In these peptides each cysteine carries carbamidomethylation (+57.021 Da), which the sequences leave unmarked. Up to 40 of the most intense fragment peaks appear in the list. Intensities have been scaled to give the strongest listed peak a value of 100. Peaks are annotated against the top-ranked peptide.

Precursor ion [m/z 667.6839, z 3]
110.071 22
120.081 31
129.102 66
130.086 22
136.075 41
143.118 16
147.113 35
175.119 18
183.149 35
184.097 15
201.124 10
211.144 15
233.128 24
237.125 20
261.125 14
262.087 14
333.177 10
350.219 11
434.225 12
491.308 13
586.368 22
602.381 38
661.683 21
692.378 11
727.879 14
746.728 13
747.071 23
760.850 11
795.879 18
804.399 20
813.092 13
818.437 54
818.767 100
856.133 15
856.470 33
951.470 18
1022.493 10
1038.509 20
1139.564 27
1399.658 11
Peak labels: y1 at 147.113; y3 at 333.177; y4 at 434.225; y7 at 804.399; y8 at 951.470; y9 at 1038.509; y10 at 1139.564; y12 at 1399.658; b5 at 602.381; b6++ at 350.219; b12++ at 727.879; y1-H2O at 129.102; y1-NH3 at 130.086; p-H2O+++ at 661.683; imm(F) at 120.081; imm(Y) at 136.075
Call: RFGLKPYTSFQELTGEK
Est. probability: 0.99
Runners-up: none
Elemental formula: C92H141N23O27 | Calculated mass: 2000.0367 Da | Precursor error: -3.4 ppm | Bond coverage: 10 of 16 | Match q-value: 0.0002 | Protein: Prostaglandin G/H synthase 1 (Ptgs1, P22437) | Observed mass: 2000.030 Da

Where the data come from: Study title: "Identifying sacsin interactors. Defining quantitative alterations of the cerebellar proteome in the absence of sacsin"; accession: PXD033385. Organisms in this study: Homo sapiens and Mus musculus. Experimental condition: strain: C57BL/6; material: cerebellum; genotype: wild type; extract: whole tissue lysate (8 M urea); method: Orbitrap Exploris 480. The protease used was trypsin. Acquired with HCD fragmentation.